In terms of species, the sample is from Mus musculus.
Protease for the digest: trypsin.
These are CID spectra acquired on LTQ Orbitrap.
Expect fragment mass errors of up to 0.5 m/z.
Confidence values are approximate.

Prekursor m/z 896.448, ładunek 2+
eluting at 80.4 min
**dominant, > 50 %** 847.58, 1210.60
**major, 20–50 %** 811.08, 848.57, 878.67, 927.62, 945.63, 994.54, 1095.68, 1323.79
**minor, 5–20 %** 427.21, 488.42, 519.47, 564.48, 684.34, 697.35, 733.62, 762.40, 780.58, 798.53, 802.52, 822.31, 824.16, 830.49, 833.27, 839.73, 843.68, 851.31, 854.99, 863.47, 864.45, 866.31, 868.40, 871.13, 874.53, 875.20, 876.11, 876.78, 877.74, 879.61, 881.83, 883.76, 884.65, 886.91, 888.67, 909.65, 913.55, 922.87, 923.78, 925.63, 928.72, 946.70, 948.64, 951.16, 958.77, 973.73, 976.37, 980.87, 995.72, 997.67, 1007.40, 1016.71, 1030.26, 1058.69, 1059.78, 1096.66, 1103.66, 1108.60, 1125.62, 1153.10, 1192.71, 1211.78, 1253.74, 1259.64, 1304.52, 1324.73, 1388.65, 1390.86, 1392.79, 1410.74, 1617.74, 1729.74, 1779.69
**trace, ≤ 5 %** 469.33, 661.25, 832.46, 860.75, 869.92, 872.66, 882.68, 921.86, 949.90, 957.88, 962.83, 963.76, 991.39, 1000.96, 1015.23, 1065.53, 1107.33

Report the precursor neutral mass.
1790.881 Da, found by subtracting 1.00728 from the m/z and multiplying the difference by 2.

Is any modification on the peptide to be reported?
No.

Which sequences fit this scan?
GGGPLSLDTFPFDEALR [99%]

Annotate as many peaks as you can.
847.58: y7 | 1210.60: y10 | 994.54: y8 | 945.63: b10 | 1095.68: y9 | 927.62: b10-H2O | 1323.79: y11 | 811.08: y14(2+) | 848.57: y7 13C | 1211.78: y10 13C | 1410.74: y12 | 839.73: y15(2+) | 780.58: b9-H2O | 1324.73: y11 13C | 995.72: y8 13C | 1192.71: y10-H2O | 488.42: y4 | 564.48: b7-H2O | 798.53: b9 | 1096.66: y9 13C | 928.72: b10-H2O 13C | 1392.79: y12-H2O | 946.70: b10 13C | 469.33: b6

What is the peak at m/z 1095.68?
The peak at m/z 1095.68 belongs to y9, i.e. the last 9 residues (TFPFDEALR), charge 1+.

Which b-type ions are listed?
b6, b9 and b10.